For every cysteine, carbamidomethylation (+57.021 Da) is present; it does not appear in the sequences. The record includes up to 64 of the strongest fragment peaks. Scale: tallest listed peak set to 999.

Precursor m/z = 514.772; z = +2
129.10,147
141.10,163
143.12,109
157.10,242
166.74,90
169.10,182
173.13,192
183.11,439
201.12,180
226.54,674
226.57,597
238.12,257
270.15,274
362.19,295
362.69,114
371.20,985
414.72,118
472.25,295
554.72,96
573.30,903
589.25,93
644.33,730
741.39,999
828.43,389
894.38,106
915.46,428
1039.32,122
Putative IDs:
  LSSPATLN[Ammonia-loss]SR, 70%
Neutral mass: 1027.529 Da
Annotated peaks: 141.10: int(PA-CO) | 169.10: int(PA) | 173.13: a(2) | 183.11: b(2)-H2O | 201.12: b(2) | 270.15: b(3)-H2O | 362.19: y(7)-H2O++ | 371.20: y(7)++ | 414.72: y(8)++ | 472.25: y(4) | 573.30: y(5) | 644.33: y(6) | 741.39: y(7) | 828.43: y(8) | 915.46: y(9)

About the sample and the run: Taxonomy: Fervidobacterium gondwanense DSM 13020. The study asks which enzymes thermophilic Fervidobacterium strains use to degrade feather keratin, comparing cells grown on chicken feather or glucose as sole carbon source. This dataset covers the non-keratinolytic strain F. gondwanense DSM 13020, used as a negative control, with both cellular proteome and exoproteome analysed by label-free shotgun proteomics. Experimental condition: strain: DSM 13020; genome: CP126501. enzyme=trypsin. The peptides were measured on Orbitrap Exploris 480.